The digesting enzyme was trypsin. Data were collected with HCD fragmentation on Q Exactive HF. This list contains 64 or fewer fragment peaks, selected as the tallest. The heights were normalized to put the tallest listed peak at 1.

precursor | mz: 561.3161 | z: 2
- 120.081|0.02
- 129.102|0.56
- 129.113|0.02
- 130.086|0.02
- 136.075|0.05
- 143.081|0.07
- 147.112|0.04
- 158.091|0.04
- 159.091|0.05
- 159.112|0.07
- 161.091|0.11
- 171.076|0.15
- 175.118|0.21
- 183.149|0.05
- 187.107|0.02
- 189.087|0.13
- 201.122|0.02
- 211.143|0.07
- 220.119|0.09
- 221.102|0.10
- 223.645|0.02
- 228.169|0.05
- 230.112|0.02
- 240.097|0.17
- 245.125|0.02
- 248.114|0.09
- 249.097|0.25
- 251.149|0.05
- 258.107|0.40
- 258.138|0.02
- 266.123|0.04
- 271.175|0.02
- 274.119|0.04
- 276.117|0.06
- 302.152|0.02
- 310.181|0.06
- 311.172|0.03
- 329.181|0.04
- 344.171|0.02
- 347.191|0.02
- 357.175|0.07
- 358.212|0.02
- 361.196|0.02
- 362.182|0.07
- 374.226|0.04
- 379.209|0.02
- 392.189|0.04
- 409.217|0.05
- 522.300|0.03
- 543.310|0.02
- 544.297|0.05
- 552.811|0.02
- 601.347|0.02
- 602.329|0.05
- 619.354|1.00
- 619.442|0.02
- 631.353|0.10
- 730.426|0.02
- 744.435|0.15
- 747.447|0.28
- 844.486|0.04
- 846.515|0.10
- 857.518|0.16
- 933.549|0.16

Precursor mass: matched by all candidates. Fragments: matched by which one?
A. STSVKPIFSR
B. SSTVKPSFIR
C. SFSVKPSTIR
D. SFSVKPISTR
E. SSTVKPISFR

A: STSVKPIFSR. Match counts for b and y ions: 11 for A, 8 for B, 1 for C, 1 for D and 9 for E.

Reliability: almost certain, 99%
Ions assigned: F immonium 120.081, R immonium 129.113, y1-NH3 158.091, internal SV-CO 159.112, a2 161.091, b2-H2O 171.076, y1 175.118, internal PI-CO 183.149, internal SV 187.107, b2 189.087, internal PI 211.143, internal VK 228.169, y2-NH3 245.125, b3-H2O 258.107, b3 276.117, y5++ 310.181, b4-H2O 357.175, internal PIF 358.212, y6++ 374.226, y3-NH3 392.189, y3 409.217, y4 522.300, y5-H2O 601.347, y5-NH3 602.329, y5 619.354, y6-NH3 730.426, y6 747.447, y7 846.515, y8 933.549